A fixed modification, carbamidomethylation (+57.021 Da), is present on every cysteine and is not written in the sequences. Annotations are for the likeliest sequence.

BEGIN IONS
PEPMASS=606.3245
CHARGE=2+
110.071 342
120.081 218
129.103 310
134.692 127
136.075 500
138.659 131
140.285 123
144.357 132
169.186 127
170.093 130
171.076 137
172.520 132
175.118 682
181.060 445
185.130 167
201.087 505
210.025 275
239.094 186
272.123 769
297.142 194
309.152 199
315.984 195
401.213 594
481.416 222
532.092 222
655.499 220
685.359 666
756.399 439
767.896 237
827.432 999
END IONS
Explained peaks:
m/z 827.432: y8
m/z 272.123: b3
m/z 175.118: y1
m/z 685.359: y6
m/z 401.213: y3
m/z 201.087: b2
m/z 756.399: y7
m/z 185.130: AI internal
Leading candidate: EAAIAAGVQPER
Match probability: 99%
Modifications: none; Formula: C51H86N16O18; Monoisotopic mass: 1210.6306 Da; Explained intensity: 50%; Cleavages seen: 7 of 11; Measured neutral mass: 1210.634 Da

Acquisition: Origin (species): Synechococcus elongatus PCC 7942 = FACHB-805. The enzyme used for digestion was trypsin. Note that the instrument was Q Exactive. The peak lists were processed by MaxQuant, which moves fragments of known charge to their 1+ m/z.